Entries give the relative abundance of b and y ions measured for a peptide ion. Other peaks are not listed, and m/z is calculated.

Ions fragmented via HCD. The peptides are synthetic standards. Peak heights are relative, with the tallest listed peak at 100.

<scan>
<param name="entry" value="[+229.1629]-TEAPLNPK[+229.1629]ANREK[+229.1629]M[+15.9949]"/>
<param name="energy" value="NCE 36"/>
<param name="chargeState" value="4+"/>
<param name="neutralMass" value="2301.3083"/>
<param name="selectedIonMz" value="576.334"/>
<m_z>460.260 483.287 531.298 550.995 615.026 724.426 741.434 855.477</m_z>
<RelativeIntensity>33 11 100 11 11 11 33 22</RelativeIntensity>
<ion>"b2" "y8 3+" "b3" "b11 3+" "y12 3+" "y8 2+" "b5" "b6"</ion>
</scan>

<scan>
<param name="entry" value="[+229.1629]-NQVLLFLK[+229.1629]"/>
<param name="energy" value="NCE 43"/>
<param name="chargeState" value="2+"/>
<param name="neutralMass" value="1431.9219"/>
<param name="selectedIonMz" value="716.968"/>
<m_z>344.213 376.276 472.272 489.360 571.340 636.428 684.424 749.512 797.508 862.596 944.577 961.665 1057.661 1089.723</m_z>
<RelativeIntensity>57 66 100 35 73 37 65 22 35 16 13 5 3 1</RelativeIntensity>
<ion>"b1" "y1" "b2" "y2" "b3" "y3" "b4" "y4" "b5" "y5" "b6" "y6" "b7" "y7"</ion>
</scan>

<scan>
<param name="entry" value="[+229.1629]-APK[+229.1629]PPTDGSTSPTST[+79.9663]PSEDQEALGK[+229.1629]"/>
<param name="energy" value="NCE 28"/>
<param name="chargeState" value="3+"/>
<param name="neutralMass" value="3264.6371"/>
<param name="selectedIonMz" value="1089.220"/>
<m_z>301.207 376.276 378.263 433.297 525.839 546.381 583.353 617.418 651.841 655.379 705.903 746.461 749.419 755.518 848.470 874.520 884.914 891.986 982.493 989.547 1118.589 1139.056 1165.698 1196.570 1256.070 1302.674 1325.120 1410.799 1483.226 1497.831 1695.932</m_z>
<RelativeIntensity>21 9 15 28 5 15 100 16 21 6 16 11 44 24 24 18 20 16 6 16 6 9 9 10 8 81 5 5 5 11 5</RelativeIntensity>
<ion>"b1" "y1" "b3 2+" "y2" "b6 2+" "y3" "b7 2+" "y4" "y10 2+" "b9 2+" "b10 2+" "y5" "b11 2+" "b3" "b13 2+" "y6" "y14 2+" "b14 2+" "b15 2+" "y7" "y8" "b18 2+" "b7" "b19 2+" "y22 2+" "y10" "b21 2+" "b10" "y24 2+" "b11" "b13"</ion>
</scan>

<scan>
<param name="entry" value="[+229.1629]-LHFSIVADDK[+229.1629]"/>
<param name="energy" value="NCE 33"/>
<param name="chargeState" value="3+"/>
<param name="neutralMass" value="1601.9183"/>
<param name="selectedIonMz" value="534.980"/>
<m_z>240.660 246.155 314.194 343.254 357.710 376.276 414.252 463.787 480.313 491.303 556.819 606.330 627.382 677.367 714.414 776.435 827.498 889.519 926.566 976.551</m_z>
<RelativeIntensity>7 5 21 8 100 34 22 8 34 30 1 49 9 81 30 33 12 4 3 3</RelativeIntensity>
<ion>"b2 2+" "y2 2+" "b3 2+" "b1" "b4 2+" "y1" "b5 2+" "b6 2+" "b2" "y2" "b8 2+" "y3" "b3" "y4" "b4" "y5" "b5" "y6" "b6" "y7"</ion>
</scan>

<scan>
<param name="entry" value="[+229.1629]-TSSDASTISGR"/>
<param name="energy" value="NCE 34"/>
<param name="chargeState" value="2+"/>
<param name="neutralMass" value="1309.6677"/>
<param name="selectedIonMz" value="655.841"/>
<m_z>175.119 331.218 620.309 691.373 879.426 980.464</m_z>
<RelativeIntensity>33 33 100 100 33 17</RelativeIntensity>
<ion>"y1" "b1" "b4" "y7" "b7" "y10"</ion>
</scan>

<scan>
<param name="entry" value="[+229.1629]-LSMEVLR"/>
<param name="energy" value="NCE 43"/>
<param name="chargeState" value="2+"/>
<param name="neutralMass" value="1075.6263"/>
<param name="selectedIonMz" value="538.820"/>
<m_z>175.119 288.203 343.254 387.271 430.286 516.314 561.327 647.354 690.369 734.387 789.438</m_z>
<RelativeIntensity>100 8 18 20 20 3 19 3 58 11 15</RelativeIntensity>
<ion>"y1" "y2" "b1" "y3" "b2" "y4" "b3" "y5" "b4" "y6" "b5"</ion>
</scan>

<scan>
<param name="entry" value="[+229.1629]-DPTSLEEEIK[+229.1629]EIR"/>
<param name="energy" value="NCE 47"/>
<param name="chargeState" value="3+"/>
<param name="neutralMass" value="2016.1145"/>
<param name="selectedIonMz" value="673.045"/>
<m_z>175.119 288.203 345.197 417.246 442.250 444.297 508.819 543.298 573.340 630.330 637.861 694.403 737.919 743.414 774.503 788.443 800.945 836.970 872.456 887.588 1001.499 1016.630 1130.542 1145.673 1243.625 1274.715 1387.799 1474.831 1575.879</m_z>
<RelativeIntensity>53 53 100 5 4 5 2 14 2 33 1 1 3 14 3 2 2 6 14 5 8 5 8 7 2 6 4 5 3</RelativeIntensity>
<ion>"y1" "y2" "b1" "y3" "b2" "y5 2+" "y6 2+" "b3" "y7 2+" "b4" "y8 2+" "y9 2+" "y10 2+" "b5" "y4" "y11 2+" "b10 2+" "y12 2+" "b6" "y5" "b7" "y6" "b8" "y7" "b9" "y8" "y9" "y10" "y11"</ion>
</scan>

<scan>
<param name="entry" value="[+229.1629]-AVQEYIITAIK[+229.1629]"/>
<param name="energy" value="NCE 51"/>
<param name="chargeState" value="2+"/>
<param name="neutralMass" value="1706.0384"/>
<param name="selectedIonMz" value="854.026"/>
<m_z>301.207 376.276 400.276 489.360 528.334 560.397 657.377 661.445 820.440 933.524</m_z>
<RelativeIntensity>100 23 49 6 44 3 44 2 13 2</RelativeIntensity>
<ion>"b1" "y1" "b2" "y2" "b3" "y3" "b4" "y4" "b5" "b6"</ion>
</scan>

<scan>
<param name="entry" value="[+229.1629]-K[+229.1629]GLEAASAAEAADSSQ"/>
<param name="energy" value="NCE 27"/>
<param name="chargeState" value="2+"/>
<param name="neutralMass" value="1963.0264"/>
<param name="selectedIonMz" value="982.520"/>
<m_z>147.076 234.108 321.140 436.167 507.205 578.242 587.428 593.863 629.382 693.903 707.284 729.422 757.534 764.940 778.321 822.454 849.358 865.970 886.576 909.486 936.391 957.613 1028.651 1115.682 1186.720 1257.757 1386.799 1457.836 1528.874</m_z>
<RelativeIntensity>10 12 6 6 10 10 6 10 15 45 5 53 3 44 4 100 1 40 5 25 2 4 6 4 5 5 5 3 2</RelativeIntensity>
<ion>"y1" "y2" "y3" "y4" "y5" "y6" "b1" "b8 2+" "b9 2+" "b10 2+" "y7" "b11 2+" "b3" "b12 2+" "y8" "b13 2+" "y9" "b14 2+" "b4" "b15 2+" "y10" "b5" "b6" "b7" "b8" "b9" "b10" "b11" "b12"</ion>
</scan>

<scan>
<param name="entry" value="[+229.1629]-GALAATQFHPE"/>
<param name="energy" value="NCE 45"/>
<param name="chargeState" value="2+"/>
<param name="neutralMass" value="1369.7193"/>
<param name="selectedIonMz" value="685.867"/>
<m_z>148.060 245.113 287.192 358.229 382.172 471.313 542.350 613.387 714.435 842.493 989.562</m_z>
<RelativeIntensity>3 69 11 47 4 69 100 72 37 26 3</RelativeIntensity>
<ion>"y1" "y2" "b1" "b2" "y3" "b3" "b4" "b5" "b6" "b7" "b8"</ion>
</scan>